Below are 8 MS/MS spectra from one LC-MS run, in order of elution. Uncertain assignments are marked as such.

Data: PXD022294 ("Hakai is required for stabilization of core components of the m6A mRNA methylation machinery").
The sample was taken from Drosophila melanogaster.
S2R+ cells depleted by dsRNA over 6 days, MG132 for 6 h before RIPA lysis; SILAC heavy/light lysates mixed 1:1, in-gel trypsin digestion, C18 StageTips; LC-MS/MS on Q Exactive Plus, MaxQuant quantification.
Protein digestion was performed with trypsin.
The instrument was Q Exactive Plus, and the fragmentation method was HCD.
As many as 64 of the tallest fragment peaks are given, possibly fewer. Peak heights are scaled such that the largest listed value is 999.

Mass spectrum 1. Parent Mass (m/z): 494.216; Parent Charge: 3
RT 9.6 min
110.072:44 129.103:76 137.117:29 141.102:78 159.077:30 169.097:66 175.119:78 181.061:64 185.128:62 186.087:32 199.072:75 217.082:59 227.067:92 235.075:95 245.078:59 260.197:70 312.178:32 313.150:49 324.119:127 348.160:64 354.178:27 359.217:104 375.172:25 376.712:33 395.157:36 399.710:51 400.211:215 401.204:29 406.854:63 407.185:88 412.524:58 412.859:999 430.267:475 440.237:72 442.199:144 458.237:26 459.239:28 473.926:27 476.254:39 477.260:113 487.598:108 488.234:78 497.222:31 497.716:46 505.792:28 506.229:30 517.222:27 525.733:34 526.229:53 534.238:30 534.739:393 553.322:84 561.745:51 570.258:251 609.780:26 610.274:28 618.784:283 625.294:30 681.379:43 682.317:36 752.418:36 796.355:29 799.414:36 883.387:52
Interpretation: EDPAGQSNGHSSER[+10.0083] (0.99)
Theoretical neutral mass: 1479.6214 Da; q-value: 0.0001
What each peak is:
110.072:44 [Imm-H] 129.103:76 [unassigned] 137.117:29 [unassigned] 141.102:78 [unassigned] 159.077:30 [unassigned] 169.097:66 [unassigned] 175.119:78 [unassigned] 181.061:64 [unassigned] 185.128:62 [y1] 186.087:32 [unassigned] 199.072:75 [unassigned] 217.082:59 [a2] 227.067:92 [b2-H2O] 235.075:95 [unassigned] 245.078:59 [b2] 260.197:70 [unassigned] 312.178:32 [unassigned] 313.150:49 [y5++] 324.119:127 [b3-H2O] 348.160:64 [unassigned] 354.178:27 [internal-PAGQ] 359.217:104 [unassigned] 375.172:25 [unassigned] 376.712:33 [unassigned] 395.157:36 [b4-H2O] 399.710:51 [unassigned] 400.211:215 [unassigned] 401.204:29 [y3] 406.854:63 [unassigned] 407.185:88 [unassigned] 412.524:58 [unassigned] 412.859:999 [y12+++] 430.267:475 [unassigned] 440.237:72 [unassigned] 442.199:144 [y8++] 458.237:26 [unassigned] 459.239:28 [unassigned] 473.926:27 [unassigned] 476.254:39 [unassigned] 477.260:113 [unassigned] 487.598:108 [unassigned] 488.234:78 [y4] 497.222:31 [y9-H2O++] 497.716:46 [y9-NH3++] 505.792:28 [unassigned] 506.229:30 [y9++] 517.222:27 [unassigned] 525.733:34 [y10-H2O++] 526.229:53 [y10-NH3++] 534.238:30 [unassigned] 534.739:393 [y10++] 553.322:84 [unassigned] 561.745:51 [y11-NH3++] 570.258:251 [y11++] 609.780:26 [y12-H2O++] 610.274:28 [y12-NH3++] 618.784:283 [y12++] 625.294:30 [y5] 681.379:43 [unassigned] 682.317:36 [y6] 752.418:36 [unassigned] 796.355:29 [y7] 799.414:36 [unassigned] 883.387:52 [y8]

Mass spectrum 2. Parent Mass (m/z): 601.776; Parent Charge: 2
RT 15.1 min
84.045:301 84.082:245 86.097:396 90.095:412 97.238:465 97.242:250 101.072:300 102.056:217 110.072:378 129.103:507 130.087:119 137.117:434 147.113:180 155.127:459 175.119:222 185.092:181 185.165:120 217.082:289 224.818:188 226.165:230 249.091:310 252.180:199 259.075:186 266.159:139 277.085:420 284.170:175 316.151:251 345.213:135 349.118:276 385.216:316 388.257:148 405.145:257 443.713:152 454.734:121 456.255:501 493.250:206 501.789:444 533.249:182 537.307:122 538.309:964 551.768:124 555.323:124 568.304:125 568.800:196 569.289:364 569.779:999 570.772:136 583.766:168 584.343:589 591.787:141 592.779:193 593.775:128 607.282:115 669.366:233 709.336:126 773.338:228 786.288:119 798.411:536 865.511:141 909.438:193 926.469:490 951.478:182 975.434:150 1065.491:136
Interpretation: M[+15.9949]EQENVATEK[+8.0142] (0.99)
Theoretical neutral mass: 1201.5376 Da; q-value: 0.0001
What each peak is:
84.045:301 [Imm-E-H2O] 84.082:245 [unassigned] 86.097:396 [unassigned] 90.095:412 [unassigned] 97.238:465 [unassigned] 97.242:250 [unassigned] 101.072:300 [Imm-Q] 102.056:217 [Imm-E] 110.072:378 [unassigned] 129.103:507 [unassigned] 130.087:119 [unassigned] 137.117:434 [y1-H2O] 147.113:180 [unassigned] 155.127:459 [y1] 175.119:222 [unassigned] 185.092:181 [unassigned] 185.165:120 [unassigned] 217.082:289 [unassigned] 224.818:188 [unassigned] 226.165:230 [unassigned] 249.091:310 [a2] 252.180:199 [unassigned] 259.075:186 [b2-H2O] 266.159:139 [y2-H2O] 277.085:420 [b2] 284.170:175 [y2] 316.151:251 [unassigned] 345.213:135 [unassigned] 349.118:276 [unassigned] 385.216:316 [y3] 388.257:148 [unassigned] 405.145:257 [b3] 443.713:152 [unassigned] 454.734:121 [y8-H2O++] 456.255:501 [y4] 493.250:206 [unassigned] 501.789:444 [unassigned] 533.249:182 [unassigned] 537.307:122 [unassigned] 538.309:964 [unassigned] 551.768:124 [unassigned] 555.323:124 [y5] 568.304:125 [unassigned] 568.800:196 [unassigned] 569.289:364 [unassigned] 569.779:999 [precursor-CH4SO++] 570.772:136 [unassigned] 583.766:168 [unassigned] 584.343:589 [unassigned] 591.787:141 [unassigned] 592.779:193 [unassigned] 593.775:128 [unassigned] 607.282:115 [unassigned] 669.366:233 [y6] 709.336:126 [unassigned] 773.338:228 [unassigned] 786.288:119 [unassigned] 798.411:536 [y7] 865.511:141 [unassigned] 909.438:193 [y8-NH3] 926.469:490 [y8] 951.478:182 [unassigned] 975.434:150 [unassigned] 1065.491:136 [unassigned]

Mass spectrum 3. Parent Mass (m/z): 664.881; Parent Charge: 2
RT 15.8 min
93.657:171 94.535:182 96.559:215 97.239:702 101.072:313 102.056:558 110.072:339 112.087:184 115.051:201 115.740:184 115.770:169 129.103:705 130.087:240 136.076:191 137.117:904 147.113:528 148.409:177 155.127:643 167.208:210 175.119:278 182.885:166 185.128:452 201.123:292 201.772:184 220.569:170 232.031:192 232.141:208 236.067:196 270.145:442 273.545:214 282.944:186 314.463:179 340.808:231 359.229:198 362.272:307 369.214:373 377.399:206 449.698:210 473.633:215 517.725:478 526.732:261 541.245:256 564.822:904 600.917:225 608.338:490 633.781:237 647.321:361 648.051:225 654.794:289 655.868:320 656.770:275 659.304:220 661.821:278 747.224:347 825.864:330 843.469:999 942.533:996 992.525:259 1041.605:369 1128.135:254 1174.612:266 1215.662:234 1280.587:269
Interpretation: LSSVVTQHDAK[+8.0142]K[+8.0142] (0.99)
Theoretical neutral mass: 1327.7431 Da; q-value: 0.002; Source protein: Tyrosine--tRNA ligase (TyrRS, Q9VV60); Location: 135-146
What each peak is:
93.657:171 [unassigned] 94.535:182 [unassigned] 96.559:215 [unassigned] 97.239:702 [unassigned] 101.072:313 [Imm-Q] 102.056:558 [unassigned] 110.072:339 [Imm-H] 112.087:184 [unassigned] 115.051:201 [unassigned] 115.740:184 [unassigned] 115.770:169 [unassigned] 129.103:705 [unassigned] 130.087:240 [unassigned] 136.076:191 [unassigned] 137.117:904 [y1-H2O] 147.113:528 [unassigned] 148.409:177 [unassigned] 155.127:643 [y1] 167.208:210 [unassigned] 175.119:278 [unassigned] 182.885:166 [unassigned] 185.128:452 [unassigned] 201.123:292 [b2] 201.772:184 [unassigned] 220.569:170 [unassigned] 232.031:192 [unassigned] 232.141:208 [unassigned] 236.067:196 [unassigned] 270.145:442 [b3-H2O] 273.545:214 [unassigned] 282.944:186 [unassigned] 314.463:179 [unassigned] 340.808:231 [unassigned] 359.229:198 [unassigned] 362.272:307 [y3] 369.214:373 [b4-H2O] 377.399:206 [unassigned] 449.698:210 [unassigned] 473.633:215 [unassigned] 517.725:478 [unassigned] 526.732:261 [unassigned] 541.245:256 [unassigned] 564.822:904 [y10++] 600.917:225 [unassigned] 608.338:490 [y11++] 633.781:237 [unassigned] 647.321:361 [unassigned] 648.051:225 [unassigned] 654.794:289 [unassigned] 655.868:320 [precursor-H2O++] 656.770:275 [unassigned] 659.304:220 [unassigned] 661.821:278 [unassigned] 747.224:347 [unassigned] 825.864:330 [unassigned] 843.469:999 [y7] 942.533:996 [y8] 992.525:259 [unassigned] 1041.605:369 [y9] 1128.135:254 [unassigned] 1174.612:266 [unassigned] 1215.662:234 [y11] 1280.587:269 [unassigned]

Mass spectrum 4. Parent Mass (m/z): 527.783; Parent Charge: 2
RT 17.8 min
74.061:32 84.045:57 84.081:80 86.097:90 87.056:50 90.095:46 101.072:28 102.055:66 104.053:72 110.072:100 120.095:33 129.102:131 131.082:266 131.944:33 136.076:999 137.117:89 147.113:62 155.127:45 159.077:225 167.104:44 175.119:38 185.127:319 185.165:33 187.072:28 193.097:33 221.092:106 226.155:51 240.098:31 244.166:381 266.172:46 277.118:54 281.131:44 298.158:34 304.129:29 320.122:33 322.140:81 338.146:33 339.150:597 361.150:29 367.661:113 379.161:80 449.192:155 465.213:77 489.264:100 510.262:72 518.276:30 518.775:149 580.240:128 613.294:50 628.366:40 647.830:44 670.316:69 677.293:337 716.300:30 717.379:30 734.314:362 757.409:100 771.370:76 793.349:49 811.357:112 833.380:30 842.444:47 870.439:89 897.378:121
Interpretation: MR[+10.0083]ESSVAVR[+10.0083] (0.45)
What each peak is:
74.061:32 [unassigned] 84.045:57 [Imm-E-H2O] 84.081:80 [unassigned] 86.097:90 [unassigned] 87.056:50 [unassigned] 90.095:46 [unassigned] 101.072:28 [unassigned] 102.055:66 [Imm-E] 104.053:72 [Imm-M] 110.072:100 [unassigned] 120.095:33 [unassigned] 129.102:131 [unassigned] 131.082:266 [unassigned] 131.944:33 [unassigned] 136.076:999 [unassigned] 137.117:89 [unassigned] 147.113:62 [unassigned] 155.127:45 [unassigned] 159.077:225 [unassigned] 167.104:44 [unassigned] 175.119:38 [unassigned] 185.127:319 [y1] 185.165:33 [unassigned] 187.072:28 [unassigned] 193.097:33 [unassigned] 221.092:106 [unassigned] 226.155:51 [unassigned] 240.098:31 [unassigned] 244.166:381 [unassigned] 266.172:46 [unassigned] 277.118:54 [unassigned] 281.131:44 [b2-NH3] 298.158:34 [b2] 304.129:29 [unassigned] 320.122:33 [unassigned] 322.140:81 [unassigned] 338.146:33 [unassigned] 339.150:597 [unassigned] 361.150:29 [unassigned] 367.661:113 [unassigned] 379.161:80 [unassigned] 449.192:155 [unassigned] 465.213:77 [unassigned] 489.264:100 [unassigned] 510.262:72 [unassigned] 518.276:30 [unassigned] 518.775:149 [precursor-H2O++] 580.240:128 [unassigned] 613.294:50 [unassigned] 628.366:40 [y6] 647.830:44 [unassigned] 670.316:69 [unassigned] 677.293:337 [unassigned] 716.300:30 [unassigned] 717.379:30 [unassigned] 734.314:362 [unassigned] 757.409:100 [y7] 771.370:76 [b7] 793.349:49 [unassigned] 811.357:112 [unassigned] 833.380:30 [unassigned] 842.444:47 [a8] 870.439:89 [b8] 897.378:121 [unassigned]

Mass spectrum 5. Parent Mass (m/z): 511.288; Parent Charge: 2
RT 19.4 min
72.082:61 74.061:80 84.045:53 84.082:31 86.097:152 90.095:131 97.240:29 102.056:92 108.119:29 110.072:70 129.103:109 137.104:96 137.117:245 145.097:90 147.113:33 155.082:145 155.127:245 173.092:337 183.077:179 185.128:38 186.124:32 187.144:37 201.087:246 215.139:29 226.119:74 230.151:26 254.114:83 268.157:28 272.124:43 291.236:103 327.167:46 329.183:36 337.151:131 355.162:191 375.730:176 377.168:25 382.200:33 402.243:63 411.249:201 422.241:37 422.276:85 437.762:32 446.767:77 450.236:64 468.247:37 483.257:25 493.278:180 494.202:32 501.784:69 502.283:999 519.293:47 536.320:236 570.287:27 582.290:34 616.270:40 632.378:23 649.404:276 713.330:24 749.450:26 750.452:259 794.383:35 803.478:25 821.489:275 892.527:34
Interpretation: EAATLNMK[+8.0142]K[+8.0142] (0.99)
Theoretical neutral mass: 1020.5609 Da; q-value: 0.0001; Source protein: Serine/threonine-protein phosphatase PP2A 65 kDa regulatory subunit (Pp2A-29B, P36179); Location: 462-470
What each peak is:
72.082:61 [unassigned] 74.061:80 [Imm-T] 84.045:53 [Imm-E-H2O] 84.082:31 [unassigned] 86.097:152 [Imm-L/I] 90.095:131 [unassigned] 97.240:29 [unassigned] 102.056:92 [a1] 108.119:29 [unassigned] 110.072:70 [unassigned] 129.103:109 [unassigned] 137.104:96 [unassigned] 137.117:245 [y1-H2O] 145.097:90 [unassigned] 147.113:33 [unassigned] 155.082:145 [unassigned] 155.127:245 [y1] 173.092:337 [a2] 183.077:179 [b2-H2O] 185.128:38 [unassigned] 186.124:32 [unassigned] 187.144:37 [internal-TL-CO] 201.087:246 [b2] 215.139:29 [internal-TL] 226.119:74 [unassigned] 230.151:26 [unassigned] 254.114:83 [b3-H2O] 268.157:28 [internal-MK[+8.0142]] 272.124:43 [b3] 291.236:103 [y2] 327.167:46 [unassigned] 329.183:36 [internal-TLN] 337.151:131 [unassigned] 355.162:191 [b4-H2O] 375.730:176 [y6++] 377.168:25 [unassigned] 382.200:33 [internal-NMK[+8.0142]] 402.243:63 [y7-H2O++] 411.249:201 [y7++] 422.241:37 [unassigned] 422.276:85 [y3] 437.762:32 [y8-H2O++] 446.767:77 [y8++] 450.236:64 [unassigned] 468.247:37 [b5-H2O] 483.257:25 [unassigned] 493.278:180 [unassigned] 494.202:32 [unassigned] 501.784:69 [unassigned] 502.283:999 [precursor-H2O++] 519.293:47 [y4-NH3] 536.320:236 [y4] 570.287:27 [unassigned] 582.290:34 [b6-H2O] 616.270:40 [unassigned] 632.378:23 [y5-NH3] 649.404:276 [y5] 713.330:24 [b7-H2O] 749.450:26 [unassigned] 750.452:259 [y6] 794.383:35 [unassigned] 803.478:25 [y7-H2O] 821.489:275 [y7] 892.527:34 [y8]

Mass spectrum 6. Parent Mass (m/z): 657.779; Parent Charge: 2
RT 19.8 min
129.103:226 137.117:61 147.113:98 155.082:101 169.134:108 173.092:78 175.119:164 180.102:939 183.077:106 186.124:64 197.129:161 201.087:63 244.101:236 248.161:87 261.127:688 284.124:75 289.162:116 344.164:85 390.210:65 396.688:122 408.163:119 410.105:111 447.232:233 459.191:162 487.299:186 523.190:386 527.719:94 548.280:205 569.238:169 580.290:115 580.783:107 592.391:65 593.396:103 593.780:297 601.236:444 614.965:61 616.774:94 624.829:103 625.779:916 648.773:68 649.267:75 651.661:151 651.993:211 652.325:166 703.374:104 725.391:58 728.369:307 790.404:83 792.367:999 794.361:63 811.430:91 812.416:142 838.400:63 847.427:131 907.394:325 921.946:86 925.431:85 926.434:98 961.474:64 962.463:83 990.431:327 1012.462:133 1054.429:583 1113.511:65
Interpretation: LMM[+31.9898]DPM[+15.9949]TGTNR (0.85)
Theoretical neutral mass: 1313.5414 Da
What each peak is:
129.103:226 [unassigned] 137.117:61 [unassigned] 147.113:98 [unassigned] 155.082:101 [unassigned] 169.134:108 [unassigned] 173.092:78 [unassigned] 175.119:164 [y1] 180.102:939 [unassigned] 183.077:106 [unassigned] 186.124:64 [unassigned] 197.129:161 [unassigned] 201.087:63 [unassigned] 244.101:236 [unassigned] 248.161:87 [unassigned] 261.127:688 [unassigned] 284.124:75 [unassigned] 289.162:116 [y2] 344.164:85 [unassigned] 390.210:65 [y3] 396.688:122 [y7++] 408.163:119 [b3] 410.105:111 [internal-MM[+31.9898]D] 447.232:233 [y4] 459.191:162 [unassigned] 487.299:186 [unassigned] 523.190:386 [b4] 527.719:94 [unassigned] 548.280:205 [y5] 569.238:169 [y10-CH4SO++] 580.290:115 [unassigned] 580.783:107 [unassigned] 592.391:65 [unassigned] 593.396:103 [unassigned] 593.780:297 [unassigned] 601.236:444 [y10++] 614.965:61 [unassigned] 616.774:94 [unassigned] 624.829:103 [unassigned] 625.779:916 [precursor-CH4SO++] 648.773:68 [precursor-H2O++] 649.267:75 [precursor-NH3++] 651.661:151 [unassigned] 651.993:211 [unassigned] 652.325:166 [unassigned] 703.374:104 [unassigned] 725.391:58 [unassigned] 728.369:307 [y7-CH4SO] 790.404:83 [unassigned] 792.367:999 [y7] 794.361:63 [unassigned] 811.430:91 [unassigned] 812.416:142 [unassigned] 838.400:63 [unassigned] 847.427:131 [unassigned] 907.394:325 [y8] 921.946:86 [unassigned] 925.431:85 [unassigned] 926.434:98 [unassigned] 961.474:64 [unassigned] 962.463:83 [unassigned] 990.431:327 [unassigned] 1012.462:133 [unassigned] 1054.429:583 [unassigned] 1113.511:65 [unassigned]

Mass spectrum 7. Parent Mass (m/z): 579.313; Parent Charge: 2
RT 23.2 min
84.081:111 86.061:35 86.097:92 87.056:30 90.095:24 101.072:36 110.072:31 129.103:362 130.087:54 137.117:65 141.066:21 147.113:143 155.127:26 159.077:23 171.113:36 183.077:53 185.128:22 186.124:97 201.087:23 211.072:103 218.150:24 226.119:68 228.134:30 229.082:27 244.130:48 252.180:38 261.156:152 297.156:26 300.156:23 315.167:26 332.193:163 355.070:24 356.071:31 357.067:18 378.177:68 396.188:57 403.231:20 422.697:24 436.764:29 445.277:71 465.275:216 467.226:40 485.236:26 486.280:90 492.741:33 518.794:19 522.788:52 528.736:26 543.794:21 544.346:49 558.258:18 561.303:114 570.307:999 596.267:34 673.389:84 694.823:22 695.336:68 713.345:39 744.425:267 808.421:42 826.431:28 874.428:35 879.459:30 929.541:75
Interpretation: [+42.0106]-ADGKAEVIANK (0.85)
Theoretical neutral mass: 1156.6088 Da; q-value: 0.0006; Source protein: LD21269p (Dmel\CG7182, Q9VSI1); Location: 21-31
What each peak is:
84.081:111 [Imm-K-NH3] 86.061:35 [a1] 86.097:92 [Imm-L/I] 87.056:30 [Imm-N] 90.095:24 [unassigned] 101.072:36 [unassigned] 110.072:31 [unassigned] 129.103:362 [y1-H2O] 130.087:54 [y1-NH3] 137.117:65 [unassigned] 141.066:21 [unassigned] 147.113:143 [y1] 155.127:26 [unassigned] 159.077:23 [unassigned] 171.113:36 [unassigned] 183.077:53 [unassigned] 185.128:22 [internal-IA] 186.124:97 [internal-GK] 201.087:23 [a2] 211.072:103 [b2-H2O] 218.150:24 [unassigned] 226.119:68 [unassigned] 228.134:30 [unassigned] 229.082:27 [b2] 244.130:48 [y2-NH3] 252.180:38 [unassigned] 261.156:152 [y2] 297.156:26 [unassigned] 300.156:23 [internal-AEV] 315.167:26 [y3-NH3] 332.193:163 [y3] 355.070:24 [unassigned] 356.071:31 [unassigned] 357.067:18 [unassigned] 378.177:68 [unassigned] 396.188:57 [b4-H2O] 403.231:20 [unassigned] 422.697:24 [unassigned] 436.764:29 [y8++] 445.277:71 [y4] 465.275:216 [y9++] 467.226:40 [b5-H2O] 485.236:26 [b5] 486.280:90 [unassigned] 492.741:33 [unassigned] 518.794:19 [unassigned] 522.788:52 [y10++] 528.736:26 [unassigned] 543.794:21 [unassigned] 544.346:49 [y5] 558.258:18 [unassigned] 561.303:114 [unassigned] 570.307:999 [precursor-H2O++] 596.267:34 [b6-H2O] 673.389:84 [y6] 694.823:22 [unassigned] 695.336:68 [b7-H2O] 713.345:39 [b7] 744.425:267 [y7] 808.421:42 [b8-H2O] 826.431:28 [b8] 874.428:35 [unassigned] 879.459:30 [b9-H2O] 929.541:75 [y9]

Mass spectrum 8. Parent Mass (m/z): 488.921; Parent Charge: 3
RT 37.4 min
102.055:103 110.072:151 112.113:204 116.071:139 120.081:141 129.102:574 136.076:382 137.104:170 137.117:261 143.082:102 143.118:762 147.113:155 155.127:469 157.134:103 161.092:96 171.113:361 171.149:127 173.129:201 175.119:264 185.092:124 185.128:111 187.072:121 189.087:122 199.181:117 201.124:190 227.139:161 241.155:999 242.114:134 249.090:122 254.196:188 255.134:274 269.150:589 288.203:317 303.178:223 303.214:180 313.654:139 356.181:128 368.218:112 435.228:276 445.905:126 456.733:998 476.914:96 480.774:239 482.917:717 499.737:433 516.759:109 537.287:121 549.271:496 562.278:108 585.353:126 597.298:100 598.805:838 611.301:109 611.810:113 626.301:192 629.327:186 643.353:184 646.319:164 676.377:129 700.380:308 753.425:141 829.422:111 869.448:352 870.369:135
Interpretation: [+26.0157]-ELVVKEDHGEQR (0.80)
What each peak is:
102.055:103 [Imm-E] 110.072:151 [Imm-H] 112.113:204 [unassigned] 116.071:139 [unassigned] 120.081:141 [unassigned] 129.102:574 [unassigned] 136.076:382 [unassigned] 137.104:170 [unassigned] 137.117:261 [unassigned] 143.082:102 [unassigned] 143.118:762 [unassigned] 147.113:155 [unassigned] 155.127:469 [unassigned] 157.134:103 [unassigned] 161.092:96 [unassigned] 171.113:361 [unassigned] 171.149:127 [unassigned] 173.129:201 [unassigned] 175.119:264 [y1] 185.092:124 [unassigned] 185.128:111 [unassigned] 187.072:121 [unassigned] 189.087:122 [unassigned] 199.181:117 [unassigned] 201.124:190 [unassigned] 227.139:161 [unassigned] 241.155:999 [a2] 242.114:134 [unassigned] 249.090:122 [unassigned] 254.196:188 [unassigned] 255.134:274 [unassigned] 269.150:589 [b2] 288.203:317 [unassigned] 303.178:223 [y2] 303.214:180 [unassigned] 313.654:139 [y5++] 356.181:128 [unassigned] 368.218:112 [b3] 435.228:276 [unassigned] 445.905:126 [unassigned] 456.733:998 [unassigned] 476.914:96 [unassigned] 480.774:239 [unassigned] 482.917:717 [precursor-H2O+++] 499.737:433 [y8++] 516.759:109 [unassigned] 537.287:121 [unassigned] 549.271:496 [y9++] 562.278:108 [unassigned] 585.353:126 [unassigned] 597.298:100 [unassigned] 598.805:838 [y10++] 611.301:109 [unassigned] 611.810:113 [unassigned] 626.301:192 [y5] 629.327:186 [unassigned] 643.353:184 [unassigned] 646.319:164 [unassigned] 676.377:129 [unassigned] 700.380:308 [unassigned] 753.425:141 [unassigned] 829.422:111 [unassigned] 869.448:352 [unassigned] 870.369:135 [y7]